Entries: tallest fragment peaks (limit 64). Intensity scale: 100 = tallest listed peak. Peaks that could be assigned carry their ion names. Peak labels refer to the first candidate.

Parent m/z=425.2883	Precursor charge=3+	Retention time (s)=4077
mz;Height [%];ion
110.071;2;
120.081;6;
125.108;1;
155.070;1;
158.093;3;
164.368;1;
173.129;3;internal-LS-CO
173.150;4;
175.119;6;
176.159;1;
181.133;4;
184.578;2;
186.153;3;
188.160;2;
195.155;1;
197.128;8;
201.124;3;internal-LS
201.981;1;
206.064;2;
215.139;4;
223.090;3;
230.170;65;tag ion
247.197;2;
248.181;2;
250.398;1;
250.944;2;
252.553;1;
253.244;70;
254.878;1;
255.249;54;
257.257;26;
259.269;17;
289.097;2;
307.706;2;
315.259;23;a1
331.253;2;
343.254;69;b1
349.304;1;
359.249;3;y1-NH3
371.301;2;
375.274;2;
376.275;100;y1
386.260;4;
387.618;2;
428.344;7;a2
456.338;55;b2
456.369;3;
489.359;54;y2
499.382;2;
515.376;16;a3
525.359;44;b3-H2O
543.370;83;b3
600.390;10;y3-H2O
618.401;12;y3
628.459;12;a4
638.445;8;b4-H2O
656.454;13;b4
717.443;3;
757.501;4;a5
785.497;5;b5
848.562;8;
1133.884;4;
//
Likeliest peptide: (tmt)-LLSLELK(tmt) 0.98
Calculated mass: 1272.8423 Da
Precursor error: +0.6 ppm
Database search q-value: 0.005
Protein's organism: Pisum sativum

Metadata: Sample organism: Lathyrus oleraceus subsp. oleraceus. The sample: material: seed protein isolate. The proteins underwent trypsin digestion. Mass spectrometer: Q Exactive.